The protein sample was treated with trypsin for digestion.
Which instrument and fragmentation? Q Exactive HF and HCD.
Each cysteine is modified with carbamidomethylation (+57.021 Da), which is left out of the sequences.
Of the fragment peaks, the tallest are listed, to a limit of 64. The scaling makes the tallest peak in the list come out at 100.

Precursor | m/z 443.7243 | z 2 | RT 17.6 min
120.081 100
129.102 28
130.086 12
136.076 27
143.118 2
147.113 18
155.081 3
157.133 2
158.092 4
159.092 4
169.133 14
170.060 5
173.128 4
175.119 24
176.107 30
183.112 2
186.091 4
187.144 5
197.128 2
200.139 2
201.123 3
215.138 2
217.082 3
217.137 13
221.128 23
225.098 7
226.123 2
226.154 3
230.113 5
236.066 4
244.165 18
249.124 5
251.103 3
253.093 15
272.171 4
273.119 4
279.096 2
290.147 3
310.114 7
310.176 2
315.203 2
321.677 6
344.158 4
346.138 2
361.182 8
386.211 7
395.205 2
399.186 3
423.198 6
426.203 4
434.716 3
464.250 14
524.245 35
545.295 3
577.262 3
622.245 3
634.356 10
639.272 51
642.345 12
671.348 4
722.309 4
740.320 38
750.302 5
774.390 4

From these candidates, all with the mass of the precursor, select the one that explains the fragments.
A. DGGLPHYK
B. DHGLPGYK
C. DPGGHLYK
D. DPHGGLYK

Answer: B

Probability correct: 0.98
Labelled peaks:
ion	m/z
y1-H2O	129.102
y1-NH3	130.086
immonium Y	136.076
y1	147.113
a2	225.098
b2	253.093
b3	310.114
y2	310.176
y7++	386.211
a4	395.205
b4	423.198
precursor-H2O++	434.716
y4	464.250
y6	634.356